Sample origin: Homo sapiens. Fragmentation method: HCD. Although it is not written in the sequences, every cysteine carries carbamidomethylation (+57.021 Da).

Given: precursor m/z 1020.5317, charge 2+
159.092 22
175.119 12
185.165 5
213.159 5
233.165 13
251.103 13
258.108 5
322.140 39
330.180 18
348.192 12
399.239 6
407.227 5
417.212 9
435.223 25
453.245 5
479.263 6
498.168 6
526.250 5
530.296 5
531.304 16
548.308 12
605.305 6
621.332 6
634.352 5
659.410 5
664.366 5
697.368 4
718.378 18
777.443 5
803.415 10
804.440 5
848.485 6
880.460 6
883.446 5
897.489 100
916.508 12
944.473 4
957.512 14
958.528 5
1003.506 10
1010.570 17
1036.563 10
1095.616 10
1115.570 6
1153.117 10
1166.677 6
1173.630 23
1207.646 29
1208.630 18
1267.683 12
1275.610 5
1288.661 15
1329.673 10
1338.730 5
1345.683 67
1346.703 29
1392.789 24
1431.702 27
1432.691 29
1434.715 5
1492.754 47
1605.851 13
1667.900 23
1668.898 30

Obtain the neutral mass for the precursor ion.
First m/z − 1.00728, then × 2: 2039.049 Da.

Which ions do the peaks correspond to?
175.119: y1 +R, 897.489: y8, 1010.570: y9 +L, 1173.630: y10 +Y, 1288.661: y11 +D, 1345.683: y12 +G, 1492.754: y13 +F, 1605.851: y14 +L, 803.415: y14²⁺, 251.103: b2 +SY, 322.140: b3 +A, 435.223: b4 +L, 548.308: b5 +L, 880.460: y8-NH3, 417.212: b4-H2O, 530.296: b5-H2O, 407.227: a4, 348.192: int(YAL), 453.245: int(LPQN)

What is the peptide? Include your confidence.
* SYALLFGDYLPQNIQAAR 0.99

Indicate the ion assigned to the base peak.
The ion at m/z 897.489 is y8, corresponding to the last 8 residues (PQNIQAAR), charge 1+.

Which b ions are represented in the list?
b2, b3, b4 and b5.

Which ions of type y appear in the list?
y1, y8, y9, y10, y11, y12, y13 and y14.

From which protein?
Protein sel-1 homolog 1 (SEL1L, Q9UBV2), residues 226 to 243.